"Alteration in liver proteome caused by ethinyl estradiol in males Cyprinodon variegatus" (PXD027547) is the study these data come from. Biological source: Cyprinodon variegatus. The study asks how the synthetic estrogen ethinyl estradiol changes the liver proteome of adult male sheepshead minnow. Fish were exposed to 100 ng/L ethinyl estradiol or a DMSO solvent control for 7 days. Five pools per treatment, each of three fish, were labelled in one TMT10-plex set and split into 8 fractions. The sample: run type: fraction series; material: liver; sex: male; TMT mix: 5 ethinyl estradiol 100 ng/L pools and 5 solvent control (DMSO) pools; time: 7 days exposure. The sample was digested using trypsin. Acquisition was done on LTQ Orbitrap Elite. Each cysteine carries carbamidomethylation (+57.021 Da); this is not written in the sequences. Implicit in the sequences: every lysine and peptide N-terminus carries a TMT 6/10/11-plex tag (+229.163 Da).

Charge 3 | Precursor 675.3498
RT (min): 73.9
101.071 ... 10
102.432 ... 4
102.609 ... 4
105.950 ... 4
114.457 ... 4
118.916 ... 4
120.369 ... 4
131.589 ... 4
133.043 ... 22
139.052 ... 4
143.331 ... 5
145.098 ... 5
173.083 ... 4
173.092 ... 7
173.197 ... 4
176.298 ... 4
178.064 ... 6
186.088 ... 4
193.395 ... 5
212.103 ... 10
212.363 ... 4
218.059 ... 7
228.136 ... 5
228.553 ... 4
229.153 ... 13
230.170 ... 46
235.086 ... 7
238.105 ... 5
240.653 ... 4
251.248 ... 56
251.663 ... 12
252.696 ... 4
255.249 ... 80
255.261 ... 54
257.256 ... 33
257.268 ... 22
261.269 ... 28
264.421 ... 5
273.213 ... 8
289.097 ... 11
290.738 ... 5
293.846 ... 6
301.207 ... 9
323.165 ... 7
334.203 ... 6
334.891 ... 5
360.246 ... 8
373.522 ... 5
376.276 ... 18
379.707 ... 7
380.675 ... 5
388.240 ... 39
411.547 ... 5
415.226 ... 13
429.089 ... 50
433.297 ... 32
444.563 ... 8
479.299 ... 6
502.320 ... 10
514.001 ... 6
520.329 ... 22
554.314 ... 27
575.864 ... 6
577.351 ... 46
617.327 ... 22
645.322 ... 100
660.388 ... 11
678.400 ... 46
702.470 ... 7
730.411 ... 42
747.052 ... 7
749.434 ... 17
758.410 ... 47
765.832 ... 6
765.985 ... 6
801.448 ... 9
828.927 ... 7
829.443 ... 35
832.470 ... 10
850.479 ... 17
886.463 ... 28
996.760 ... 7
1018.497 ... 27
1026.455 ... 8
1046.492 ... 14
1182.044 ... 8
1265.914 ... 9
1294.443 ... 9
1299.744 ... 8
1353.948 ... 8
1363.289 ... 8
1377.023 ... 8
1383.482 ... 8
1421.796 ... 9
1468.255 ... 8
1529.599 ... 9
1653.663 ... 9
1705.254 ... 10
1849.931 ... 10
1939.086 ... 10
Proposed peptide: ASPCLAGCQTATGSGK - confident
Mass error: +2.1 ppm
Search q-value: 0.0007
Protein match: Solute carrier organic anion transporter family member (A0A3Q2DKZ7)
Organism: Cyprinodon variegatus
Fragment annotation: 101.07 [Q immonium], 133.04 [C(cam) immonium], 230.17 [intact tag], 251.66 [y3-H2O++], 273.21 [a1], 289.10 [int. AGC], 301.21 [b1], 360.25 [a2], 376.28 [y1], 388.24 [b2], 433.30 [y2], 502.32 [y3-H2O], 520.33 [y3], 577.35 [y4], 617.33 [a4], 645.32 [b4], 660.39 [y5-H2O], 678.40 [y5], 730.41 [a5], 749.43 [y6], 758.41 [b5], 801.45 [a6], 829.44 [b6], 832.47 [y7-H2O], 850.48 [y7], 886.46 [b7], 1018.50 [a8], 1046.49 [b8]